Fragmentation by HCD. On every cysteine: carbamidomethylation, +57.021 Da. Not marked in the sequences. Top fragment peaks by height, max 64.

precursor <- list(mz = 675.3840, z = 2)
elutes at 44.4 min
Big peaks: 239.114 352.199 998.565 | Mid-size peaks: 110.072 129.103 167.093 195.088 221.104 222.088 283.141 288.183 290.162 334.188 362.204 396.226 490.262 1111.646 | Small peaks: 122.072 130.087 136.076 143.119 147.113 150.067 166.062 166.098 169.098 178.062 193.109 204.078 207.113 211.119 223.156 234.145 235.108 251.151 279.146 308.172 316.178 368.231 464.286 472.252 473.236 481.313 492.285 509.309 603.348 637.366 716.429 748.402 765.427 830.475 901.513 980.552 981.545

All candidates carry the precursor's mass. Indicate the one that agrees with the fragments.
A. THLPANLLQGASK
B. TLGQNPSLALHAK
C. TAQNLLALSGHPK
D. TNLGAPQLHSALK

THLPANLLQGASK, candidate A.

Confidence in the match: 99%
Explained peaks:
| m/z | ion |
|---|---|
| 110.072 | imm(H) |
| 129.103 | y1-H2O |
| 130.087 | y1-NH3 |
| 147.113 | y1 |
| 169.098 | internal PA |
| 211.119 | a2 |
| 221.104 | b2-H2O |
| 223.156 | internal HL-CO |
| 234.145 | y2 |
| 239.114 | b2 |
| 251.151 | internal HL |
| 283.141 | internal PAN |
| 334.188 | b3-H2O |
| 352.199 | b3 |
| 362.204 | y4 |
| 396.226 | internal LPAN |
| 472.252 | y5-H2O |
| 473.236 | y5-NH3 |
| 490.262 | y5 |
| 509.309 | internal PANLL |
| 603.348 | y6 |
| 637.366 | internal PANLLQ |
| 716.429 | y7 |
| 830.475 | y8 |
| 901.513 | y9 |
| 980.552 | y10-H2O |
| 981.545 | y10-NH3 |
| 998.565 | y10 |
| 1111.646 | y11 |